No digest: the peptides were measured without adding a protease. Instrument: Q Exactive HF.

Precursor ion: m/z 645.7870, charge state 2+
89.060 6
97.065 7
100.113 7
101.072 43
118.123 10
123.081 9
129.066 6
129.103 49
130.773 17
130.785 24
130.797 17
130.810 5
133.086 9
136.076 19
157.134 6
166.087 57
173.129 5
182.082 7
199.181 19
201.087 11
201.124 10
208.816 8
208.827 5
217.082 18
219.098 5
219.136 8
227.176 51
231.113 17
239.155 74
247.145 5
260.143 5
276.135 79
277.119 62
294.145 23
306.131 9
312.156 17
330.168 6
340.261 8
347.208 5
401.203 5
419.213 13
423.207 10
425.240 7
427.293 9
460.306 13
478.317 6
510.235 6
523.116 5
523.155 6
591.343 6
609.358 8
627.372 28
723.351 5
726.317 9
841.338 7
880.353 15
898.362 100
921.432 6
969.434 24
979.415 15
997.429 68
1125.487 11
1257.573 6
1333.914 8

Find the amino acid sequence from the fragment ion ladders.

Precursor (2+) at m/z 645.7870: neutral mass 1289.559 Da.

b series, read from the N-terminus, beginning at a proton (1.007):
b2 260.143: +259.136 = a gap, perhaps K + M
b3 423.207: +163.064 = Y
b4 510.235: +87.028 = S
b6 726.317: +216.082 = a gap, perhaps C + L/I, or D + T, or E + S
b7 841.338: +115.021 = D
b8 898.362: +57.024 = G
b9 997.429: +99.067 = V
b10 1125.487: +128.058 = Q
From the final b ion to the full peptide (MH+, water subtracted): 147.07 = F

Result: (259.136 Da)YS(216.082 Da)DGVQF, incomplete where a mass is shown.

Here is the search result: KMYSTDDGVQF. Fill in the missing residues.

KM weighs 259.135, for the gap of 259.136.
TD weighs 216.075, for the gap of 216.082.
Whole peptide: calculated 1289.560 Da, measured 1289.559.

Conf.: 0.99
Peak identities: 101.07 Q immonium, 136.08 Y immonium, 166.09 y1, 260.14 b2, 276.14 y2-18, 277.12 y2-17, 294.15 y2, 423.21 b3, 510.24 b4, 726.32 b6, 841.34 b7, 880.35 b8-18, 898.36 b8, 969.43 a9, 979.42 b9-18, 997.43 b9, 1125.49 b10